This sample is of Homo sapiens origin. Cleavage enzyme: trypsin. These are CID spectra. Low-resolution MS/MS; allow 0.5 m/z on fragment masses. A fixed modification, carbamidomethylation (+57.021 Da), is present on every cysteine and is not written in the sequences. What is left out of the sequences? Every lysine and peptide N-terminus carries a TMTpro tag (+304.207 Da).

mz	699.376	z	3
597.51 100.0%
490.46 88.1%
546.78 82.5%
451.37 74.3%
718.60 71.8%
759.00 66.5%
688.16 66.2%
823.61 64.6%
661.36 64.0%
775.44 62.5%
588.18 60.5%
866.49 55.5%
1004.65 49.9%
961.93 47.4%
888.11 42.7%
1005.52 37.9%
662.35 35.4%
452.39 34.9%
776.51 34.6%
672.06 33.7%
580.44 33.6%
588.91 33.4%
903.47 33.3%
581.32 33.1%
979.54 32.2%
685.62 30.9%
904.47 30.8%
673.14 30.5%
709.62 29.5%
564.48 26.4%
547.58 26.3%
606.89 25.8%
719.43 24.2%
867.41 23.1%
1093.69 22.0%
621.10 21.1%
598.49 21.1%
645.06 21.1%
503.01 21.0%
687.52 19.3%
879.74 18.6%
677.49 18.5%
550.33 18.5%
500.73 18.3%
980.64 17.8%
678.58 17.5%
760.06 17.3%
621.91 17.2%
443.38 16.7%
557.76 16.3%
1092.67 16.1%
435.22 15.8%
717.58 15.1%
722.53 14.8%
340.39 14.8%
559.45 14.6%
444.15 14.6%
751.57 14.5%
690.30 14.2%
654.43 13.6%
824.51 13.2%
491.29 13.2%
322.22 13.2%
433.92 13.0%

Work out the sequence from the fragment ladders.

Precursor: m/z 699.376; charge: 3+; neutral mass: 2095.106 Da.

y ladder (C-terminus first), start = water + proton (19.018):
y2 322.22: +303.20 = a gap (could be F + R, or M(+15.99) + R, in either order)
y3 435.22: +113.00 = L/I
y4 564.48: +129.26 = E
y5 661.36: +96.88 = P
y6 775.44: +114.08 = N
y7 903.47: +128.03 = Q
y8 1004.65: +101.18 = T
From: last y ion; to: whole peptide (MH+); difference: 1091.46 = a gap, left open

Beginning at a proton (1.007), read the b ions from the N-terminus:
b 751.57: +750.56 = a gap, left open
b 866.49: +114.92 = D
b 979.54: +113.05 = L/I
b 1092.67: +113.13 = L/I

These singly charged ions give only part of the sequence: (750.56 Da)DLLTQNPEL(303.20 Da). Read L as L or I.

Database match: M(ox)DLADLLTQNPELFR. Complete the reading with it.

(tmtpro)-M(ox)DLA weighs 750.391, for the gap of 750.56.
FR weighs 303.170, for the gap of 303.20.
Total: 2095.094 Da calculated, 2095.106 Da from the precursor.

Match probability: 99%
Ion assignments: {"y2+": 322.22, "y3+": 435.22, "y7-H2O++": 443.38, "y8++": 503.01, "b7++": 546.78, "y9-H2O++ or b2-NH3+": 550.33, "y9++": 559.45, "y4+": 564.48, "b8++": 597.51, "y10-H2O++": 606.89, "y5+": 661.36, "y5+ 13C": 662.35, "b10++": 718.60, "b4+": 751.57, "y6+": 775.44, "y6+ 13C": 776.51, "b5+": 866.49, "b5+ 13C": 867.41, "b13++": 888.11, "y7+": 903.47, "b14++": 961.93, "b6+": 979.54, "b6+ 13C": 980.64, "y8+": 1004.65, "y8+ 13C": 1005.52, "b7+": 1092.67}